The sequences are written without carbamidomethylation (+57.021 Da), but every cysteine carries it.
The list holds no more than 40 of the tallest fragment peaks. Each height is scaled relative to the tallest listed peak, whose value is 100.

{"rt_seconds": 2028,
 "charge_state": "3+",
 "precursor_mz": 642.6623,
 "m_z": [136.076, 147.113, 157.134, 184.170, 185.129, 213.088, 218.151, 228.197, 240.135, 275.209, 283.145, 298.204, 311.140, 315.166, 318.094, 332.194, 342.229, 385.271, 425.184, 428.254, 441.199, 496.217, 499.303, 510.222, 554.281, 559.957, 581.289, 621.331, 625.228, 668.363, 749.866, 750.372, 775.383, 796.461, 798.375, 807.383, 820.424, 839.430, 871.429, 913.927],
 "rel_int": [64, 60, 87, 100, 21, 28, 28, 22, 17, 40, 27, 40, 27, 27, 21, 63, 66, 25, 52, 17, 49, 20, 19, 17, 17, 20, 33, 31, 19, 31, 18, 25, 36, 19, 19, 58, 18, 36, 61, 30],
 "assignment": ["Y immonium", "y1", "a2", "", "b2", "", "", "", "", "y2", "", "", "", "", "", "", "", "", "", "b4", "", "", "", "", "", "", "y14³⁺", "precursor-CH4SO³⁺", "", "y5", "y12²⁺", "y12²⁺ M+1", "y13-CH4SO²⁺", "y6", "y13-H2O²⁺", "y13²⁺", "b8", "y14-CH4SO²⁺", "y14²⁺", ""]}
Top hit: ALKDSYAAYM[+15.9949]KYTEKK, 99%
Modified residues: oxidation on M10 | Calculated mass: 1924.9605 Da | Precursor mass error: +2.4 ppm | Cleavages seen: 8 of 15 | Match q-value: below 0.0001 | Species: Ectocarpus siliculosus | Observed mass: 1924.965 Da | Residues whose order the peaks leave open: A1-L2, S5-A8, Y9-M10, Y12-E14

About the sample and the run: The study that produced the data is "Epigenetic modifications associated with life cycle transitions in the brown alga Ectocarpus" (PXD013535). Source organism: Ectocarpus siliculosus. Recorded for this sample: strain: Ec32; material: histones from isolated nuclei; extract: acid-extracted histones, SDS-PAGE gel band, protease digest. The digesting enzyme was trypsin. Tandem mass spectra were obtained on Q Exactive HF-X by means of HCD fragmentation.